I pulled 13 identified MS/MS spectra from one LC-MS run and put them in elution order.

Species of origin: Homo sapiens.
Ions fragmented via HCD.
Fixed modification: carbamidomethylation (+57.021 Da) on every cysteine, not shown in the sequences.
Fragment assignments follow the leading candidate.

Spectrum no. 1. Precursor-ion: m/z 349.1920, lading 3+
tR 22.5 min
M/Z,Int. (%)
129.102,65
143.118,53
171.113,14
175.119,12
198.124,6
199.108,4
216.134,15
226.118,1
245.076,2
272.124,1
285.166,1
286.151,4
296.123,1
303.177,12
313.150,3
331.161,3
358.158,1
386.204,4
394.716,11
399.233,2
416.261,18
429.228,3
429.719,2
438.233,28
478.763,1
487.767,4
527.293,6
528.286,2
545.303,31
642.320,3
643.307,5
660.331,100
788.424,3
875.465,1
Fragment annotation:
y1+ +R	175.119
y2+ +Q	303.177
y3+ +L	416.261
y4+ +E	545.303
y5+ +D	660.331
y6+ +K	788.424
y6++	394.716
y7+ +S	875.465
y7++	438.233
y8++ +V	487.767
b2+ +AV	171.113
y2-H2O+	285.166
y2-NH3+	286.151
y3-NH3+	399.233
y4-H2O+	527.293
y5-H2O+	642.320
y5-NH3+	643.307
y6-NH3++	386.204
y7-H2O++	429.228
y7-NH3++	429.719
y8-H2O++	478.763
a2+	143.118
int(SK-H2O)	198.124
int(SK)	216.134
int(DE)	245.076
int(SKD-H2O)	313.150
int(SKD)	331.161
int(DEL)	358.158
Sequence: AVSKDELQR (99%)

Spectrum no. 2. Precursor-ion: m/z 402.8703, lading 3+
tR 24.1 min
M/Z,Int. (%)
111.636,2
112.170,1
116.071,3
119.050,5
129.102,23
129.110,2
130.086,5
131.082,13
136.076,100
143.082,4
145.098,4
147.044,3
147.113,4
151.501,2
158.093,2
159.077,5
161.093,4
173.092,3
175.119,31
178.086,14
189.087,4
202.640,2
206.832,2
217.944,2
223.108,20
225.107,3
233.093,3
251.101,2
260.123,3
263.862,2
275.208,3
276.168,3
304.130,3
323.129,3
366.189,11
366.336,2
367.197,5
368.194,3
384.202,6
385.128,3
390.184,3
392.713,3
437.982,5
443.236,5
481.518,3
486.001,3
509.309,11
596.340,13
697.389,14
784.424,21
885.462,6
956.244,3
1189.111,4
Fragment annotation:
y1+ +K	147.113
y2+ +K	275.208
y4+ +SF	509.309
y5+ +S	596.340
y6+ +T	697.389
y7+ +S	784.424
y7++	392.713
y8+ +T	885.462
y8++	443.236
b2+ +YS	251.101
y1-H2O+	129.102
y1-NH3+	130.086
y7-NH3++	384.202
b2-H2O+	233.093
b3-H2O+	304.130
a2+	223.108
int(SA-CO)	131.082
int(AT-CO)	145.098
int(SA)	159.077
int(TS-CO)	161.093
int(AT)	173.092
int(TS)	189.087
int(SAT)	260.123
imm Y	136.076
Sequence: YSATSTSSFKK (99%)

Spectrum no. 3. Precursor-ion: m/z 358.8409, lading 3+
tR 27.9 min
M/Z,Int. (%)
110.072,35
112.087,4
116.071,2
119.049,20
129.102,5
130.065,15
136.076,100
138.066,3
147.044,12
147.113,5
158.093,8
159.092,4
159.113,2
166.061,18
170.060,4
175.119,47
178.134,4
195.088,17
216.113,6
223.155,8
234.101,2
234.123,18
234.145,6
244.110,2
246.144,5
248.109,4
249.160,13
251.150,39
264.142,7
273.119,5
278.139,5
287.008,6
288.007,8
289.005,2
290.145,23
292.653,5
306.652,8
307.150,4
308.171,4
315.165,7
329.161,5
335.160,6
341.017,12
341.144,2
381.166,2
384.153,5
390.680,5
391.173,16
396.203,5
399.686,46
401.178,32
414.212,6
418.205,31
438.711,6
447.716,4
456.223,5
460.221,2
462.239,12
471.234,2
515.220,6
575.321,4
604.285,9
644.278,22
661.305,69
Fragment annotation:
y1+ +R	175.119
y2+ +D	290.145
y3+ +Q	418.205
y4+ +W	604.285
y5+ +G	661.305
y6++ +H	399.686
y7++ +I	456.223
b3+ +YIH	414.212
b4+ +G	471.234
b5++ +W	329.161
y1-NH3+	158.093
y2-NH3+	273.119
y3-NH3+	401.178
y5-NH3+	644.278
y6-H2O++	390.680
y6-NH3++	391.173
y7-NH3++	447.716
b3-H2O+	396.203
a2+	249.160
int(HG)	195.088
int(GW-CO)	216.113
int(IH-CO)	223.155
int(GW)	244.110
int(IH)	251.150
int(IHG)	308.171
int(HGW)	381.166
imm H	110.072
imm R-NH3	112.087
imm Y	136.076
imm W	159.092
Sequence: YIHGWQDR (99%)

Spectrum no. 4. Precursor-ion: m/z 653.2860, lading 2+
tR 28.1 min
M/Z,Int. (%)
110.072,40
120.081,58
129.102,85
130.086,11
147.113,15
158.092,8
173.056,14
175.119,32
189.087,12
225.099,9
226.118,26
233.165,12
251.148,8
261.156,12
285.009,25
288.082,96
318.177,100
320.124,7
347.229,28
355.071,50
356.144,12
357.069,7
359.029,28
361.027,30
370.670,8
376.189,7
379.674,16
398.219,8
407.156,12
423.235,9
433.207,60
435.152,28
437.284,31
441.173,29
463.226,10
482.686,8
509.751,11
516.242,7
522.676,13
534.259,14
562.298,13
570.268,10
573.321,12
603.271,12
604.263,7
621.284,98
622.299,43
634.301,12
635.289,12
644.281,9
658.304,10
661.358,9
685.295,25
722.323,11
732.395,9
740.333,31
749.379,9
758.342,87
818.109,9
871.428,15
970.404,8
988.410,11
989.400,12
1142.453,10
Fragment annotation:
y1+ +K	147.113
y2+ +N	261.156
y3+ +G	318.177
y4+ +N(deam)	433.207
y6+ +ST	621.284
y7+ +H	758.342
y7++	379.674
y8+ +L	871.428
y9++ +F	509.751
b2+ +DG	173.056
b3+ +D	288.082
b4+ +F	435.152
b6+ +LH	685.295
b9+ +STN(deam)	988.410
y1-H2O+	129.102
y1-NH3+	130.086
y5-H2O+	516.242
y6-H2O+	603.271
y6-NH3+	604.263
y7-H2O+	740.333
y7-H2O++	370.670
a4+	407.156
precursor-H2O++	644.281
int(ST)	189.087
int(HS)	225.099
int(LH)	251.148
int(GDF)	320.124
int(DFL)	376.189
int(FLH)	398.219
int(HSTN(deam))	441.173
imm H	110.072
imm F	120.081
Sequence: DGDFLHSTN(deam)GNK (99%)

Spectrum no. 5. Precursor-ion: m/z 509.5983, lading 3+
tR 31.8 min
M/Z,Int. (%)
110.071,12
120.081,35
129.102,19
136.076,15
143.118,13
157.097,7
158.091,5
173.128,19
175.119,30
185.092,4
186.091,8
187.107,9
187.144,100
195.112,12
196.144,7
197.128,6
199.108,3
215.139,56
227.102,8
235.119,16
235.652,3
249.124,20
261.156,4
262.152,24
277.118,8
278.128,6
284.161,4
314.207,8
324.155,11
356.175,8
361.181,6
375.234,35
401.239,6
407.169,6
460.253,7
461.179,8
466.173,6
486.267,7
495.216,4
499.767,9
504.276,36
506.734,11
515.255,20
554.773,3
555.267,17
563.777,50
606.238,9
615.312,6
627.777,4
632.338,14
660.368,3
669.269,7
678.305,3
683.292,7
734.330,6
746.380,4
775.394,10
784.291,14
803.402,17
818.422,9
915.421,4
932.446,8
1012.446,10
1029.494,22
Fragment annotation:
y1+ +R	175.119
y2+ +S	262.152
y3+ +I	375.234
y4+ +E	504.276
y5+ +Q	632.338
y6+ +N	746.380
y7+ +G	803.402
y8+ +E	932.446
y9+ +P	1029.494
y9++	515.255
y10++ +P	563.777
b2+ +TL	215.139
b3+ +V	314.207
b4+ +S	401.239
y1-NH3+	158.091
y4-H2O+	486.267
y5-NH3+	615.312
y8-NH3+	915.421
y9-NH3++	506.734
y10-H2O++	554.773
y10-NH3++	555.267
b2-H2O+	197.128
a2+	187.144
int(SP-CO)	157.097
int(SP)	185.092
int(VS)	187.107
int(PP)	195.112
int(PE-CO)	199.108
int(PE)	227.102
int(VSP)	284.161
int(PPE)	324.155
int(PPEGN)	495.216
Sequence: TLVSPPEGNQEISR (99%)

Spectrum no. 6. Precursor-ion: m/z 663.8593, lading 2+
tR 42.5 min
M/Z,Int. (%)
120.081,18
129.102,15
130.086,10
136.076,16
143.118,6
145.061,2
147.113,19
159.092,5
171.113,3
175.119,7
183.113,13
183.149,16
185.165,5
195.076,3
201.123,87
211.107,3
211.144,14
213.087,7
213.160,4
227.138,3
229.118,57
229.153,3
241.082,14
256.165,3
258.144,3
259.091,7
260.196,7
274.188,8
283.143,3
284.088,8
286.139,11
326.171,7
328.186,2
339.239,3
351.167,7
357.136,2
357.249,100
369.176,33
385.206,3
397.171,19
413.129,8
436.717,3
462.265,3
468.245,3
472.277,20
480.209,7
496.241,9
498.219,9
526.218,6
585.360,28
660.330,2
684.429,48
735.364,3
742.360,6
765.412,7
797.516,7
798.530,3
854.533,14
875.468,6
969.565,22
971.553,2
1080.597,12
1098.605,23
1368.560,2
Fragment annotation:
y1+ +K	147.113
y2+ +L	260.196
y3+ +P	357.249
y4+ +D	472.277
y5+ +L	585.360
y6+ +V	684.429
y7+ +I	797.516
y8+ +G	854.533
y9+ +N(deam)	969.565
y10+ +E	1098.605
b2+ +VE	229.118
b7+	742.360
y1-H2O+	129.102
y1-NH3+	130.086
y3-H2O+	339.239
y10-H2O+	1080.597
b2-H2O+	211.107
a2+	201.123
int(GI-CO)	143.118
int(GI)	171.113
int(PL-CO)	183.149
int(IV-CO)	185.165
int(PL)	211.144
int(DP)	213.087
int(IV)	213.160
int(EE-H2O)	241.082
int(EE)	259.091
int(N(deam)GI)	286.139
int(LDP)	326.171
int(VLD)	328.186
int(N(deam)GIV)	385.206
Sequence: VEEN(deam)GIVLDPLK (99%)

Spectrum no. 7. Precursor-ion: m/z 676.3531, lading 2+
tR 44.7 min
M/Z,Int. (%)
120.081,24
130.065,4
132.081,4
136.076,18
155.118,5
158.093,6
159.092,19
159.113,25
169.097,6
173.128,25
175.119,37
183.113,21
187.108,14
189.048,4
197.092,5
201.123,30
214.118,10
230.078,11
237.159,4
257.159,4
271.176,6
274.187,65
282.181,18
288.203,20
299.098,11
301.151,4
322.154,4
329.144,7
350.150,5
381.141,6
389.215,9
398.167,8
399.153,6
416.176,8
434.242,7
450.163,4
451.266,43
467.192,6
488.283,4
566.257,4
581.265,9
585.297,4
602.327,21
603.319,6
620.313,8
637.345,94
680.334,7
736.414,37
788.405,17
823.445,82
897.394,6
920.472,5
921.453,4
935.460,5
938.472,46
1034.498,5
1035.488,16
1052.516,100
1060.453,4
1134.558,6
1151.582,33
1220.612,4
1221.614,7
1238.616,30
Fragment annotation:
y1+ +R	175.119
y2+ +L	288.203
y3+ +Y	451.266
y4+ +W	637.345
y5+ +V	736.414
y6+ +S	823.445
y7+ +D	938.472
y8+ +N	1052.516
y9+ +V	1151.582
y10+ +S	1238.616
b2+ +IS	201.123
y1-NH3+	158.093
y2-NH3+	271.176
y3-NH3+	434.242
y4-NH3+	620.313
y7-NH3+	921.453
y8-H2O+	1034.498
y8-NH3+	1035.488
y9-NH3+	1134.558
y10-H2O+	1220.612
b2-H2O+	183.113
b3-H2O+	282.181
a2+	173.128
int(SV-CO)	159.113
int(SV-H2O)	169.097
int(SV)	187.108
int(VN)	214.118
int(ND)	230.078
int(SVN)	301.151
int(WY-CO)	322.154
int(VND)	329.144
int(WY)	350.150
int(SVND)	416.176
imm Y	136.076
imm W	159.092
Sequence: ISVNDSVWYLR (99%)

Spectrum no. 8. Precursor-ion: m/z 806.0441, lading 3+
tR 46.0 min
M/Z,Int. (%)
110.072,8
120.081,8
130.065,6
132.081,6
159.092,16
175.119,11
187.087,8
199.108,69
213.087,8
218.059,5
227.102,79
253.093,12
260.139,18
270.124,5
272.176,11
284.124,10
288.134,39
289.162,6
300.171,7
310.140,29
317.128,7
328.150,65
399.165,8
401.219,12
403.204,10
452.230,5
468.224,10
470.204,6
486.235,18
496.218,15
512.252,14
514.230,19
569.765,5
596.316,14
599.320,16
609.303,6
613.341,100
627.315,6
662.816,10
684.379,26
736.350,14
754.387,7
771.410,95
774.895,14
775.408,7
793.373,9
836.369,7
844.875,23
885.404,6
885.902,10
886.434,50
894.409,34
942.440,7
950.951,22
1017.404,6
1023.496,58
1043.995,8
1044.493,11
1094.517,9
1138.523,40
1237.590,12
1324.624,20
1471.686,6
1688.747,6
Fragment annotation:
y1+ +R	175.119
y2+ +N	289.162
y3+ +N	403.204
y5+ +PL	613.341
y6+ +A	684.379
y7+ +S	771.410
y8+ +D	886.434
y9+ +H	1023.496
y9++	512.252
y10+ +D	1138.523
y10++	569.765
y11+ +V	1237.590
y12+ +S	1324.624
y12++	662.816
y13+ +F	1471.686
y13++	736.350
y14++ +N	793.373
y5-NH3+	596.316
y7-NH3+	754.387
int(DH)	253.093
int(TW-CO)	260.139
int(TW-H2O)	270.124
int(WI-CO)	272.176
int(TW)	288.134
int(WI)	300.171
int(TWI)	401.219
imm H	110.072
imm F	120.081
imm W	159.092
Sequence: (ac)-ETWIVCNFSVDHDSAPLNNR (90%)

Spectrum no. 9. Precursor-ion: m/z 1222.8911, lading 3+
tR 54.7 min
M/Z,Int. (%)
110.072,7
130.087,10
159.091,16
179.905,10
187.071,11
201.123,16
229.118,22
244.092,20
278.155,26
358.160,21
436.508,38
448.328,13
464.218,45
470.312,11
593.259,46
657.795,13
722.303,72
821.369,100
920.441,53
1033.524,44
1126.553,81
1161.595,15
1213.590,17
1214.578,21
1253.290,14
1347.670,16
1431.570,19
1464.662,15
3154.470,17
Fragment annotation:
y2+ +MK	278.155
y4+ +GE	464.218
y5+ +E	593.259
y6+ +E	722.303
y7+ +V	821.369
y8+ +V	920.441
y9+ +L	1033.524
y10+ +Q	1161.595
y11+ +W	1347.670
b2+ +VE	229.118
b3+ +E	358.160
y1-NH3+	130.087
a2+	201.123
int(DA)	187.071
int(QD)	244.092
imm H	110.072
imm W	159.091
Sequence: VEEMVQNHMTYSLQDVGGDANWQLVVEEGEMK via the M+1 peak (90%)

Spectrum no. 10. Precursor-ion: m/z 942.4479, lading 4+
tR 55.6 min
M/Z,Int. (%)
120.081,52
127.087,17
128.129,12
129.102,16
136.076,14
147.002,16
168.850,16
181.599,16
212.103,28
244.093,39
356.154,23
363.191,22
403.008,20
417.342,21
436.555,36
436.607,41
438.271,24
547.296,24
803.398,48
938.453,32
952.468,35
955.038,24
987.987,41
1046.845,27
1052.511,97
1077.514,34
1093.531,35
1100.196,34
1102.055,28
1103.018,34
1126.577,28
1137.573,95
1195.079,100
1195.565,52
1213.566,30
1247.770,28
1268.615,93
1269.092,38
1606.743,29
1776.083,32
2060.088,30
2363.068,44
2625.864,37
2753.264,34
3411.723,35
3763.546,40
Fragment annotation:
y3+ +SEK	363.191
y9+	1077.514
y16++	952.468
y17++ +A	987.987
y18++ +E	1052.511
y19++ +V	1102.055
y20++ +A	1137.573
y21++ +D	1195.079
y22++ +F	1268.615
b4+	356.154
y1-H2O+	129.102
y19-NH3++	1093.531
a2+	127.087
int(PN)	212.103
int(NE)	244.093
imm F	120.081
Sequence: GPNSLINEEEFFDAVEAALDRQDKIEEQSQSEK via the M+1 peak (90%)

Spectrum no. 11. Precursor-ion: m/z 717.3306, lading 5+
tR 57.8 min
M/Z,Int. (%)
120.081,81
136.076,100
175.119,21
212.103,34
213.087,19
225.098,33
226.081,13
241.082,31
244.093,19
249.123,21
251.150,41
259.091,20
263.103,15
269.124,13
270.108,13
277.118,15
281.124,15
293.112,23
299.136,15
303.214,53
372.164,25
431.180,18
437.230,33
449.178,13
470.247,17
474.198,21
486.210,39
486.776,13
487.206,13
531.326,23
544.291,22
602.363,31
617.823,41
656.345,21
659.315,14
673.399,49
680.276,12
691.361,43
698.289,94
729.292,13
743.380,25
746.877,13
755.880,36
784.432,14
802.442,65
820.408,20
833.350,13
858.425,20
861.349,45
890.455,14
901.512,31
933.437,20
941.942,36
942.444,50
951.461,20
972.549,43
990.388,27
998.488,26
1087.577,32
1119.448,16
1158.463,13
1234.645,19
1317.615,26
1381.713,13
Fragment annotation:
y16++	941.942
y17++ +I	998.488
b2+ +SH	225.098
b3+ +F	372.164
b5+ +GG	486.210
b7+ +PD	698.289
b8+ +Y	861.349
b8++	431.180
b9+ +E	990.388
b10+ +E	1119.448
y6-NH3+	656.345
b7-H2O+	680.276
b11-H2O+	1158.463
b14-NH3++	729.292
int(GGP)	212.103
int(GPN)	269.124
int(GPD)	270.108
int(PNS-H2O)	281.124
int(PNS)	299.136
imm F	120.081
imm Y	136.076
y16++ M+1	942.444
Sequence: SHFGGPDYEEGPNSLINEEEFFDAVEAALDRQ (90%)

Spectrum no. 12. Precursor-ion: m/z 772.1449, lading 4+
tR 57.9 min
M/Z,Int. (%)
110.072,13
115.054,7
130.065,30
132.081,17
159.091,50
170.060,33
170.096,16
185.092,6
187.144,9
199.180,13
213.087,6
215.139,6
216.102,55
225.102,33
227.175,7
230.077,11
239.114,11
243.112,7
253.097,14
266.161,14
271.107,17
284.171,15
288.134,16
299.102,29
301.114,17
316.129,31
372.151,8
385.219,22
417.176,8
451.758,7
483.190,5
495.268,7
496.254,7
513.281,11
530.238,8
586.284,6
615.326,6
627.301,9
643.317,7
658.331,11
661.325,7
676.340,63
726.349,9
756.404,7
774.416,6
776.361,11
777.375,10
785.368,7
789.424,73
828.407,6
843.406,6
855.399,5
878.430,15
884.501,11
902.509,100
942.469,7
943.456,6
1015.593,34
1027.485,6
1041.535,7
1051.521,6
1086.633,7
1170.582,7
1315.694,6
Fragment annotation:
y2+ +HK	284.171
y3+ +T	385.219
y4+ +Q	513.281
y5+ +Y	676.340
y6+ +I	789.424
y7+ +I	902.509
y7++	451.758
y8+ +I	1015.593
y9+ +A	1086.633
y11+ +DN	1315.694
b2+ +WE	316.129
b3+ +T	417.176
b16++	943.456
y2-H2O+	266.161
y4-H2O+	495.268
y4-NH3+	496.254
y5-H2O+	658.331
y7-H2O+	884.501
b13-NH3++	785.368
b18-NH3++	1027.485
a2+	288.134
int(TI-CO)	187.144
int(II-CO)	199.180
int(TI)	215.139
int(II)	227.175
int(DN)	230.077
int(TH)	239.114
int(ADN)	301.114
int(ADNA)	372.151
int(YQTH)	530.238
imm H	110.072
imm W	159.091
Sequence: WETTIENFHVVETLADNAIIIYQTHK (90%)

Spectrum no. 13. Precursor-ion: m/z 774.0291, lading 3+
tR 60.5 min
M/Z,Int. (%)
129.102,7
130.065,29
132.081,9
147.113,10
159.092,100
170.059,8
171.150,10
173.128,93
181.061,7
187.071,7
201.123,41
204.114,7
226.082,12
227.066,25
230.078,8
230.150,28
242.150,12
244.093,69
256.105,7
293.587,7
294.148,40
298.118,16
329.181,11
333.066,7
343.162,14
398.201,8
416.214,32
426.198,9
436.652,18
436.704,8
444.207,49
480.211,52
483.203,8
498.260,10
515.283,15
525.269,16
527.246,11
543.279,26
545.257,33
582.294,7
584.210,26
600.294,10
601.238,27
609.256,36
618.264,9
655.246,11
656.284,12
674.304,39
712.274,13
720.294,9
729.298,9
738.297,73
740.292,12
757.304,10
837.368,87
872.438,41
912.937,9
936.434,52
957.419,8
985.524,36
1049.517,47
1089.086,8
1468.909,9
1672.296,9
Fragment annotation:
y1+ +K	147.113
y2+ +M(ox)	294.148
y4+ +GE	480.211
y5+ +E	609.256
y6+ +E	738.297
y7+ +V	837.368
y8+ +V	936.434
y9+ +L	1049.517
y9++	525.269
b2+ +SL	201.123
b3+ +Q	329.181
b4+ +D	444.207
b5+ +V	543.279
b6+ +G	600.294
b10+	957.419
y1-H2O+	129.102
y2-CH4SO+	230.150
y5-CH4SO+	545.257
y6-H2O+	720.294
y8-CH4SO+	872.438
y9-CH4SO+	985.524
b4-H2O+	426.198
b6-H2O+	582.294
a2+	173.128
a4+	416.214
a5+	515.283
int(DA)	187.071
int(GGD)	230.078
int(LQ)	242.150
int(QD)	244.093
int(QDV)	343.162
imm W	159.092
Sequence: SLQDVGGDANWQLVVEEGEM(ox)K (99%)